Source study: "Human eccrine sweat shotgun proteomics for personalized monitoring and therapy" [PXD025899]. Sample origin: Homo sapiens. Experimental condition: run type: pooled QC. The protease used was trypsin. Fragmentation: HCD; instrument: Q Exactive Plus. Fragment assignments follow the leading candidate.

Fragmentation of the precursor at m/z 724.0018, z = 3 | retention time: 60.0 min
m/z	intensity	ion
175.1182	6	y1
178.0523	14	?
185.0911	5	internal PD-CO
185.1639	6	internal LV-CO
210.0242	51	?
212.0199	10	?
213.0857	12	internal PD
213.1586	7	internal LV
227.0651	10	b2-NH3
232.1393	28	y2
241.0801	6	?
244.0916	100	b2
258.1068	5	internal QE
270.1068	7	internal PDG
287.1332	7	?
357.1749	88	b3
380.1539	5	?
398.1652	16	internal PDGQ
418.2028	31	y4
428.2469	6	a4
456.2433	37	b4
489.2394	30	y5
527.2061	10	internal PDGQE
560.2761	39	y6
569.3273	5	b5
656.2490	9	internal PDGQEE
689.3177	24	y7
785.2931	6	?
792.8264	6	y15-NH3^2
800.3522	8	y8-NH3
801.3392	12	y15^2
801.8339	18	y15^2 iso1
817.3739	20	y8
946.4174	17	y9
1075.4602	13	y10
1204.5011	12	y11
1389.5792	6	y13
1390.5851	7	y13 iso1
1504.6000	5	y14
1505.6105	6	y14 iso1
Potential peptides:
  DQLVIPDGQEEEQEAAGEGR (confidence 99%)
Mods: none; Monoisotopic mass: 2168.9822 Da; Error: +0.6 ppm; Bond coverage: 16 of 19; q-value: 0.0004; Source protein: Golgi membrane protein 1 (GOLM1, Q8NBJ4); Residues: 321-340; Observed mass: 2168.984 Da